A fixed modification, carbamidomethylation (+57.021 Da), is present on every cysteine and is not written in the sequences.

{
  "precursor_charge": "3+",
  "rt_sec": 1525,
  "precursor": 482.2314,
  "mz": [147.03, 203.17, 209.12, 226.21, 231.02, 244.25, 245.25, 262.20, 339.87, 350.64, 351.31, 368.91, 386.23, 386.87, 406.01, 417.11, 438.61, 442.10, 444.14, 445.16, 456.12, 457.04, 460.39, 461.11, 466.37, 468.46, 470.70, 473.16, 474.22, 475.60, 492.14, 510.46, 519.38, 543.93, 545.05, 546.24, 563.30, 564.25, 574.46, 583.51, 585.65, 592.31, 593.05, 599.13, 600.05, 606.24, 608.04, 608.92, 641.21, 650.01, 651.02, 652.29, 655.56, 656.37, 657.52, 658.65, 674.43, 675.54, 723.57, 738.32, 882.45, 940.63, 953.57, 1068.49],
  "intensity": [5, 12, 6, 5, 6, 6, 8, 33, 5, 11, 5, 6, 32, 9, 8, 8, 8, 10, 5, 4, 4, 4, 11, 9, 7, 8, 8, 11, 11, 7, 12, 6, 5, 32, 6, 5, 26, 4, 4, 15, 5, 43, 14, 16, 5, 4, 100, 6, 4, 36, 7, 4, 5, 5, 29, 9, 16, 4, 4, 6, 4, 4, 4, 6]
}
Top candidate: MVKDAEAHATEDK (secure)
Modified residues: none
Calculated monoisotopic mass: 1443.6664 Da
Error: +4.1 ppm
Matched intensity: 62%
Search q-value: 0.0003
Measured neutral mass: 1443.672 Da
Order not shown by the fragments: D4-E6, T10-E11
Assigned peaks: 203.17 (a2); 231.02 (b2); 244.25 (y2-18); 262.20 (y2); 350.64 (y6^2+); 386.23 (y7^2+); 438.61 (y12^3+); 468.46 (b9-18^2+); 492.14 (y4); 543.93 (y10^2+); 563.30 (y5); 564.25 (y5 iso1); 583.51 (b11-18^2+); 592.31 (b11^2+); 608.04 (y11^2+); 650.01 (b12^2+); 656.37 (b6-18); 657.52 (y12^2+); 674.43 (b6); 675.54 (b6 iso1); 882.45 (b8); 953.57 (b9); 1068.49 (y10-18)

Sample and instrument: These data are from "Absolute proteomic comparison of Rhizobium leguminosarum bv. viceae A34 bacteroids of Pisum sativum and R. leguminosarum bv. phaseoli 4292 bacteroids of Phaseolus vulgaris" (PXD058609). Bacteroid proteomes of near isogenic Rhizobium leguminosarum strains were compared between pea nodules (bv. viciae A34) and common bean nodules (bv. phaseoli 4292). Absolute protein abundance was measured with a Hi3 spike-in standard, using three biological replicates each run three times. Conditions of this sample: material: root nodule bacteroids. The digesting enzyme was trypsin. Instrument: LTQ Orbitrap; fragmentation: CID. MS2 resolution: low (0.5 m/z tolerance).